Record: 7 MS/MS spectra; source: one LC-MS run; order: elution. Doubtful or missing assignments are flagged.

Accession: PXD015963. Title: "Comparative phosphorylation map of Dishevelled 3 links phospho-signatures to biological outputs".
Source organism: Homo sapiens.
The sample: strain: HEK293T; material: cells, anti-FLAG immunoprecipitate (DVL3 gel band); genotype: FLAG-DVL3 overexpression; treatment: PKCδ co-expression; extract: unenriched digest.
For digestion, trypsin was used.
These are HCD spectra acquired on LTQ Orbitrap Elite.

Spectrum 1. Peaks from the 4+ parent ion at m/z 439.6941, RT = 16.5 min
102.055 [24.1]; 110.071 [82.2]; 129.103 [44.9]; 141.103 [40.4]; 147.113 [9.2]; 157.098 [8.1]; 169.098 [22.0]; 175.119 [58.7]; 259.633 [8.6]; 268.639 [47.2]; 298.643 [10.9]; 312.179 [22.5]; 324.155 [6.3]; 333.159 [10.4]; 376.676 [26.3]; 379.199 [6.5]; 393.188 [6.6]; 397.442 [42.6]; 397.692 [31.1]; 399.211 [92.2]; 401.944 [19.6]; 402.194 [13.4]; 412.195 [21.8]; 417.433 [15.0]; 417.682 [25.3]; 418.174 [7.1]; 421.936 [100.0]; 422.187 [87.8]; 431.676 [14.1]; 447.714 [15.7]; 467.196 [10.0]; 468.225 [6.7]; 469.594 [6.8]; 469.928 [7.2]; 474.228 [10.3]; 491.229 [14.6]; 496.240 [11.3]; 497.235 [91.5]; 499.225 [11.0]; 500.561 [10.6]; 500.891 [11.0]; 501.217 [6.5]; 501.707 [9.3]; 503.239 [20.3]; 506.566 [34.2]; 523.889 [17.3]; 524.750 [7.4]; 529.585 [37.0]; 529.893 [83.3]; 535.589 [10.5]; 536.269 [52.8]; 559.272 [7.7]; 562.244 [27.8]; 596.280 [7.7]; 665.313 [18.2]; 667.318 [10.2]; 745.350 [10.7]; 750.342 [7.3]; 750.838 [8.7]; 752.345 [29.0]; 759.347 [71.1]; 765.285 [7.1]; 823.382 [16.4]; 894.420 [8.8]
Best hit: APS[+79.9663]ERSGPAASEHSHR
Confidence: 55%
Competing matches: APSERS[+79.9663]GPAASEHSHR, probability 45%
Protein: Segment polarity protein dishevelled homolog DVL-3 (DVL3, Q92997)
Neutral mass: 1754.747 Da
Fragment annotation, taking the likeliest candidate: {"y1+": 175.119, "y2+": 312.179, "y3+": 399.211, "y4+": 536.269, "y4++": 268.639, "y5+": 665.313, "y5++": 333.159, "y6+": 752.345, "y6++": 376.676, "y7+": 823.382, "y7++": 412.195, "y8+": 894.420, "y8++": 447.714, "y9++": 496.240, "y10++": 524.750, "y13+++": 474.228, "y14+++": 529.893, "y15+++": 562.244, "y15++++": 421.936, "b2+": 169.098, "b8++": 431.676, "b9++": 467.196, "y4-H2O++": 259.633, "y5-H2O++": 324.155, "y14-H3PO4++": 745.350, "b7-H3PO4+": 667.318, "a2+": 141.103, "imm E": 102.055, "imm H": 110.071, "y15++++ 13C": 422.187}

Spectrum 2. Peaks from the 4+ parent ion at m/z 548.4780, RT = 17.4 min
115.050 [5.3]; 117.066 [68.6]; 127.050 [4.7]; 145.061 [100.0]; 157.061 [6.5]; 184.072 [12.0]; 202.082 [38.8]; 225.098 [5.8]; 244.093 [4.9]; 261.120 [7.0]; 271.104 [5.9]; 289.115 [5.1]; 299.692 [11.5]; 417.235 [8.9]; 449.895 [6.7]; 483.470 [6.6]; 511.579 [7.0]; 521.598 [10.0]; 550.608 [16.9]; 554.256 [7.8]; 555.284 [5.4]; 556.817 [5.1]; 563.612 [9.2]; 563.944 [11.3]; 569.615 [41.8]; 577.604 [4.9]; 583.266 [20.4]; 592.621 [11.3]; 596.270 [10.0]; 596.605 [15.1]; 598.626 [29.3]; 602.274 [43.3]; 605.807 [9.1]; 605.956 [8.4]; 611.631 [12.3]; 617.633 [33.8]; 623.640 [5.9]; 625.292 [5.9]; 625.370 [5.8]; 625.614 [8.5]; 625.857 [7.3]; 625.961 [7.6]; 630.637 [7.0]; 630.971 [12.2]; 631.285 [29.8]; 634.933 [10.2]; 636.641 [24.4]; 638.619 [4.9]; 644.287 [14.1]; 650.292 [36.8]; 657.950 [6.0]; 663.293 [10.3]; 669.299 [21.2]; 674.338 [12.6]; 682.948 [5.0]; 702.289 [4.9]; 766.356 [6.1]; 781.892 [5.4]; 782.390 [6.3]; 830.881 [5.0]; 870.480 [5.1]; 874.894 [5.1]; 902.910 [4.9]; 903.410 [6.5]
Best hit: SGGSGSES[+79.9663]DHTTRSS[+79.9663]LRGPR
Confidence: 30%
Competing matches: SGGSGSES[+79.9663]DHTT[+79.9663]RSSLRGPR, probability 30%; SGGSGSES[+79.9663]DHTTRS[+79.9663]SLRGPR, probability 20%; SGGSGSES[+79.9663]DHT[+79.9663]TRSSLRGPR, probability 5%; another sequence or form, probability 15%
Protein: Segment polarity protein dishevelled homolog DVL-3 (DVL3, Q92997)
Neutral mass: 2189.883 Da
Fragment annotation, taking the likeliest candidate: {"y5++": 299.692, "y9++": 555.284, "y10++": 605.807, "y11++": 674.338, "y11+++": 449.895, "y16+++": 634.933, "y18+++": 682.948, "b2+": 145.061, "b3+": 202.082, "b4+": 289.115, "y10-H3PO4++": 556.817, "y13-H3PO4++": 766.356, "y14-H3PO4++": 830.881, "y16-H3PO4++": 902.910, "b2-H2O+": 127.050, "b3-H2O+": 184.072, "b4-H2O+": 271.104, "a2+": 117.066, "a4+": 261.120, "y16-H3PO4++ 13C": 903.410}

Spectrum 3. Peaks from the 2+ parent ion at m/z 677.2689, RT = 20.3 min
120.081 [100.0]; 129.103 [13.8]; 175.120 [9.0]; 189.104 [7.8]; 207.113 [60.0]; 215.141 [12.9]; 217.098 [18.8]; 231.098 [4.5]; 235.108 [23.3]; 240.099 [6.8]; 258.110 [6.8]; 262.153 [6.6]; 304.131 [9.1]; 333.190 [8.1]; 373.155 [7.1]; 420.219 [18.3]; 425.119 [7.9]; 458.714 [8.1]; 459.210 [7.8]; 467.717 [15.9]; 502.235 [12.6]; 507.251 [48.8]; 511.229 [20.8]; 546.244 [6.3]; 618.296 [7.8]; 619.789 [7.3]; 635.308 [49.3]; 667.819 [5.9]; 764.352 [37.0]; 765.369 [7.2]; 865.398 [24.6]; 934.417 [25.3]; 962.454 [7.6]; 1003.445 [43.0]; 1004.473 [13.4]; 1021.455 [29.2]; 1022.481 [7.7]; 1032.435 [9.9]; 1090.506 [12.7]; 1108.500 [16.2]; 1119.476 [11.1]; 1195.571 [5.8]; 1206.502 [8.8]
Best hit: FSSS[+79.9663]TEQSSASR
Confidence: 90%
Competing matches: FSS[+79.9663]STEQSSASR, probability 5%
Modified residues: phosphorylation on S4
Molecular formula: C50H81N16O26P
Neutral mass: 1352.523 Da
Order not fixed by the main ion series: F1-S2, S3-S4
Fragment annotation, taking the likeliest candidate: {"y1+": 175.120, "y2+": 262.153, "y3+": 333.190, "y4+": 420.219, "y5+": 507.251, "y6+": 635.308, "y7+": 764.352, "y8+": 865.398, "b2+": 235.108, "y9-H3PO4+": 934.417, "y9-H3PO4++": 467.717, "y10-H3PO4+": 1021.455, "y10-H3PO4++": 511.229, "b2-H2O+": 217.098, "b3-H2O+": 304.131, "a2+": 207.113, "TE internal": 231.098, "EQ-H2O internal": 240.099, "EQ internal": 258.110, "imm F": 120.081}

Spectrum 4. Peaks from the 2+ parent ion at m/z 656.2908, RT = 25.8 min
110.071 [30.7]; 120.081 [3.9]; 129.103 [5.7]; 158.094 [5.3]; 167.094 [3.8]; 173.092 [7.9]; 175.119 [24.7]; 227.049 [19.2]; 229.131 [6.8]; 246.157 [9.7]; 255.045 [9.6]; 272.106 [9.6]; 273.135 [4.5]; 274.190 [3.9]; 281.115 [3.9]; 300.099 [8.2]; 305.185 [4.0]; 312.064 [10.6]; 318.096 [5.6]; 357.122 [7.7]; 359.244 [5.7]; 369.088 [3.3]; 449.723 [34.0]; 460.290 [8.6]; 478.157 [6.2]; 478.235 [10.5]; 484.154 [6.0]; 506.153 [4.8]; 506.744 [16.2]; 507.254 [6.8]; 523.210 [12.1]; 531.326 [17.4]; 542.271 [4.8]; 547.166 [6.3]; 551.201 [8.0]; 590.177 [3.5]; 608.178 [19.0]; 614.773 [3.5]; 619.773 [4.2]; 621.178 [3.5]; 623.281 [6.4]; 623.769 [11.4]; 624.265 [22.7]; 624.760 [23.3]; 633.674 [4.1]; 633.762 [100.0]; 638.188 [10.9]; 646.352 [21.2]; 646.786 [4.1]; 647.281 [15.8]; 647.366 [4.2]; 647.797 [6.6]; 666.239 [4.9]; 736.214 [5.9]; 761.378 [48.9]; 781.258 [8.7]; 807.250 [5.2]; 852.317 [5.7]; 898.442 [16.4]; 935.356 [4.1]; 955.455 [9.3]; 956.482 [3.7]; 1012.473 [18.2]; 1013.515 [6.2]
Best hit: C[+125.0477]AGGHDDATLAR
Confidence: 90%
Competing matches: none in contention
Protein: DNA ligase 3 (LIG3, P49916)
Neutral mass: 1310.567 Da
Fragment annotation: {"y1+": 175.119, "y2+": 246.157, "y3+": 359.244, "y4+": 460.290, "y5+": 531.326, "y6+": 646.352, "y7+": 761.378, "y8+": 898.442, "y8++": 449.723, "y9+": 955.455, "y9++": 478.235, "y10+": 1012.473, "y10++": 506.744, "y11++": 542.271, "b2+": 300.099, "b3+": 357.122, "b5+": 551.201, "b6+": 666.239, "b7+": 781.258, "y1-NH3+": 158.094, "y2-NH3+": 229.131, "a2+": 272.106, "a5+": 523.210, "p-H2O++": 647.281, "AT internal": 173.092, "imm H": 110.071}

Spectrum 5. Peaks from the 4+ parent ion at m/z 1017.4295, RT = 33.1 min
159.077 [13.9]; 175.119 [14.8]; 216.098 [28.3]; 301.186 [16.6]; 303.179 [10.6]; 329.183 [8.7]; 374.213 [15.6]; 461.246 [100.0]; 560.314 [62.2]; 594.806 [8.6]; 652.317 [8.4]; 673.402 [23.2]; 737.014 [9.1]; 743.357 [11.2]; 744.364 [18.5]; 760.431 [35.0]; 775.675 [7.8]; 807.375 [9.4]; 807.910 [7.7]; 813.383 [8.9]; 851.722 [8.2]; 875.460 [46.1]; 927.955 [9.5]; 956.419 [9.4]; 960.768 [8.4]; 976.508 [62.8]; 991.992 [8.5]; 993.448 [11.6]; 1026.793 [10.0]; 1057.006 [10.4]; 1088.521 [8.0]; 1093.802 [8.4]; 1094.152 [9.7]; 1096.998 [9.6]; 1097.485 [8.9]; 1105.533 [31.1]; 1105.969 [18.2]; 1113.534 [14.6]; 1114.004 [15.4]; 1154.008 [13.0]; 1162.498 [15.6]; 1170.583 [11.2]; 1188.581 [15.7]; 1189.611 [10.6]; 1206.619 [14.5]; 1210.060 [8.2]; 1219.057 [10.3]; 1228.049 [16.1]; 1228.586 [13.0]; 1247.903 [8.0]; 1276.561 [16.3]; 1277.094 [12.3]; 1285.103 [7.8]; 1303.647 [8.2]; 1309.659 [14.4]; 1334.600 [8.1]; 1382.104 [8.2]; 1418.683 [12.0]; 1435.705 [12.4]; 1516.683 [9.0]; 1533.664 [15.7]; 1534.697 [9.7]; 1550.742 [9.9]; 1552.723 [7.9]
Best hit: TGGIGDSRPPS[+79.9663]FHPHAGGGSQENLDNDT[+79.9663]ETDSLVSAQR
Confidence: 50%
Competing matches: TGGIGDSRPPSFHPHAGGGS[+79.9663]QENLDNDT[+79.9663]ETDSLVSAQR, probability 30%; another sequence or form, probability 20%
Neutral mass: 4065.689 Da
Fragment annotation, taking the likeliest candidate: {"y1+": 175.119, "y2+": 303.179, "y3+": 374.213, "y4+": 461.246, "y5+": 560.314, "y6+": 673.402, "y7+": 760.431, "y8+": 875.460, "y9+": 976.508, "b2+": 159.077, "b3+": 216.098, "b4+": 329.183, "b8+": 744.364, "b23++": 1162.498, "b25++": 1276.561, "y10-NH3+": 1088.521, "y11-H3PO4+": 1188.581, "y11-H3PO4++": 594.806, "y12-H3PO4++": 652.317, "a4+": 301.186}

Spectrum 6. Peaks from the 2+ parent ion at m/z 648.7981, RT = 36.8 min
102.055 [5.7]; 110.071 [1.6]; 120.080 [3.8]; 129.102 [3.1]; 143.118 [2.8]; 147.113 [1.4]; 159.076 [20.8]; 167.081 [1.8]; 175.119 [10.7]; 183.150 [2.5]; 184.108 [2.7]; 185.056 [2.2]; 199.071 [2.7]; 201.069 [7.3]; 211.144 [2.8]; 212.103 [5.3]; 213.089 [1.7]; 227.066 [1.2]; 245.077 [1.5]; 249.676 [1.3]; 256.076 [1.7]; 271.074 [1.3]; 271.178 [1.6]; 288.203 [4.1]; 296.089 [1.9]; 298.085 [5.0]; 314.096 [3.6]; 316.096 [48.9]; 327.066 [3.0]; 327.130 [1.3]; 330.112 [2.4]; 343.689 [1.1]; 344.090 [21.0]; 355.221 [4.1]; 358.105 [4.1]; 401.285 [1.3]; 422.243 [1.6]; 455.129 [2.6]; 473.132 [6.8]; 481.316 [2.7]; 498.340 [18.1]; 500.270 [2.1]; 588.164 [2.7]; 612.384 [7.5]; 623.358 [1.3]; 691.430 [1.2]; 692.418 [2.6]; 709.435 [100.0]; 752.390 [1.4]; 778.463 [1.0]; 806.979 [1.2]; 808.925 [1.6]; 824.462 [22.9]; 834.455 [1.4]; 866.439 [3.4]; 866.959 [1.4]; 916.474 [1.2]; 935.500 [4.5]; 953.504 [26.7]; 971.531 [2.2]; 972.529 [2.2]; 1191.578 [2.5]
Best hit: DC[+125.0477]EDPNPLIR
Confidence: 90%
Competing matches: none in contention
Neutral mass: 1295.582 Da
Fragment annotation: {"y1+": 175.119, "y2+": 288.203, "y3+": 401.285, "y4+": 498.340, "y5+": 612.384, "y6+": 709.435, "y6++": 355.221, "y7+": 824.462, "y8+": 953.504, "b2+": 344.090, "b3+": 473.132, "b4+": 588.164, "y2-NH3+": 271.178, "y4-NH3+": 481.316, "y8-H2O+": 935.500, "a2+": 316.096, "PL-CO internal": 183.150, "PN-CO internal": 184.108, "PL internal": 211.144, "PN internal": 212.103, "DP internal": 213.089, "ED-H2O internal": 227.066, "ED internal": 245.077, "DPN internal": 327.130, "C[+125.0477]E-CO internal": 330.112, "C[+125.0477]E internal": 358.105, "imm E": 102.055}

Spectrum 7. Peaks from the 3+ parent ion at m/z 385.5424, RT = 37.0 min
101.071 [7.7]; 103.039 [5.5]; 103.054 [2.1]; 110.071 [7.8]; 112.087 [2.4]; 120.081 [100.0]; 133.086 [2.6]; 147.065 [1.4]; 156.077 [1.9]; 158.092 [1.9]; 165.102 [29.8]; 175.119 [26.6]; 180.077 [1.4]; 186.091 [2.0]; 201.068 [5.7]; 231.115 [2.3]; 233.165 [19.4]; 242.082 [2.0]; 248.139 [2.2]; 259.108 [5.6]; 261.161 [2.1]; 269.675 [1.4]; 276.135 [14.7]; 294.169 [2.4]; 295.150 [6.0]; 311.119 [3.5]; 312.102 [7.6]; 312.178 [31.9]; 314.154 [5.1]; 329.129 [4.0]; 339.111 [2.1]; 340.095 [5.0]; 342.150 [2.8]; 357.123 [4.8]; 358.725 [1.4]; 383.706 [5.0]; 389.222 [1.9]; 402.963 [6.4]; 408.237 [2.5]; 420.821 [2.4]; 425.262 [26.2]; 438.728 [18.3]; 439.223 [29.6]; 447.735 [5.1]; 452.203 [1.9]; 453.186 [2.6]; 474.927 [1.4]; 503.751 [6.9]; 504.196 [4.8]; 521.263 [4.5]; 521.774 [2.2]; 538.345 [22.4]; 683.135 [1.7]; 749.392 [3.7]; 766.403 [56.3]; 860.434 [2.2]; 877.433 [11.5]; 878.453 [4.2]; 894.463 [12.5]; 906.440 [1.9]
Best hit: LFQC[+125.0477]LLHR
Confidence: 90%
Competing matches: none in contention
Protein: X-ray repair cross-complementing protein 5 (XRCC5, P13010)
Neutral mass: 1153.605 Da
Fragment annotation: {"y1+": 175.119, "y2+": 312.178, "y3+": 425.262, "y4+": 538.345, "y4++": 269.675, "y5+": 766.403, "y5++": 383.706, "y6+": 894.463, "y6++": 447.735, "y7++": 521.263, "b2+": 261.161, "b3+": 389.222, "y1-NH3+": 158.092, "y2-H2O+": 294.169, "y2-NH3+": 295.150, "y3-NH3+": 408.237, "y6-NH3+": 877.433, "y6-NH3++": 439.223, "a2+": 233.165, "FQ-CO internal": 248.139, "FQ internal": 276.135, "C[+125.0477]L-CO internal": 314.154, "QC[+125.0477]-CO internal": 329.129, "C[+125.0477]L internal": 342.150, "QC[+125.0477] internal": 357.123, "imm Q": 101.071, "imm H": 110.071, "imm R-NH3": 112.087, "imm F": 120.081}